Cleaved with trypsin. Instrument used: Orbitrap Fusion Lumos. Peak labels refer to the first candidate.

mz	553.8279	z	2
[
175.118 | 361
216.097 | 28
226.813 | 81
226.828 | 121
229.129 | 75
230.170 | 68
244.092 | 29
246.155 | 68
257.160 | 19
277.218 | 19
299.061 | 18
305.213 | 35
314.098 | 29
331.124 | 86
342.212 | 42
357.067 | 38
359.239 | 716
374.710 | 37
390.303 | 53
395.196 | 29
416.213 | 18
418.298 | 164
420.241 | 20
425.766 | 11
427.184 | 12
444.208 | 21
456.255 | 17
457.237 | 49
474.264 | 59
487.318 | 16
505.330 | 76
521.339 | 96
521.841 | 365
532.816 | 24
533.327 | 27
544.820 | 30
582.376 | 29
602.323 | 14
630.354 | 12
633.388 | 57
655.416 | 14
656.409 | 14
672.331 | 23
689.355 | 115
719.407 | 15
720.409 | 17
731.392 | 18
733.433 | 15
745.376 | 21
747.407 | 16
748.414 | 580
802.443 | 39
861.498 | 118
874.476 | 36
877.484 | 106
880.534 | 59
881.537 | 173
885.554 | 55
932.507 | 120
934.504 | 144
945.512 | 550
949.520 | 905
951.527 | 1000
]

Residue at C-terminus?
R, arginine.

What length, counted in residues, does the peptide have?
It contains 7 residues.

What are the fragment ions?
175.12: y1 +R, 246.16: y2 +A, 359.24: y3 +L, 474.26: y4 +D, 602.32: y5 +Q, 689.36: y6 +S, 418.30: b1 +(+304.21)-L, 505.33: b2 +S, 633.39: b3 +Q, 748.41: b4 +D, 861.50: b5 +L, 229.13: y2-NH3, 342.21: y3-NH3, 456.26: y4-H2O, 457.24: y4-NH3, 672.33: y6-NH3, 487.32: b2-H2O, 731.39: b4-NH3, 390.30: a1, 544.82: precursor-H2O^2, 331.12: int(SQD), 444.21: int(SQDL), 305.21: intact tag

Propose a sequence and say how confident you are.
(+304.21)-LSQDLAR
Estimated probability: 0.99

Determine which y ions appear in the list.
y1, y2, y3, y4, y5 and y6.

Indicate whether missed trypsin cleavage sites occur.
No missed sites.

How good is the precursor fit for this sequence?
Error in ppm: -0.3 (calculated m/z 553.8281).

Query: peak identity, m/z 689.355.
The annotation at m/z 689.355 is y6, which stands for the last 6 residues (SQDLAR), charge 1+.